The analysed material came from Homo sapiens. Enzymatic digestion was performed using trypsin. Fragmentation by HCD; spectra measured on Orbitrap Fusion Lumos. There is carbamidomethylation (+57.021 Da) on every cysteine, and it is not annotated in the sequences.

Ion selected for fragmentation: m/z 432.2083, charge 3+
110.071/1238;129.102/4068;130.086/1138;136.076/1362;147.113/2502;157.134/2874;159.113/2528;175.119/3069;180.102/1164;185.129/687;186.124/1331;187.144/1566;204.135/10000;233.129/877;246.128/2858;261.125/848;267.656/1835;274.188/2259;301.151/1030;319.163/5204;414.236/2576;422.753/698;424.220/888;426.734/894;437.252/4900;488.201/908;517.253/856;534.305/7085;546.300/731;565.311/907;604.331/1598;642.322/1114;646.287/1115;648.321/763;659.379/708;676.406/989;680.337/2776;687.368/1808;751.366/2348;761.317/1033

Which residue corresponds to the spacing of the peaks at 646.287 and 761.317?
gap=115.030; residue=aspartate (D); residue mass=115.027

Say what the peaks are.
| m/z | ion |
|---|---|
| 136.076 | Imm-Y |
| 175.119 | y1 |
| 246.128 | a2 |
| 267.656 | y4++ |
| 274.188 | y2 |
| 437.252 | y3 |
| 488.201 | int. KDED |
| 534.305 | y4 |
| 646.287 | b5 |
| 761.317 | b6 |

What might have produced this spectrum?
CLKDEDPYVR
How sure: firm
Could also be: -

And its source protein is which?
AP-1 complex subunit beta-1 (AP1B1, Q10567), residues 129 to 138 (not unique: other genes encoding it, 1).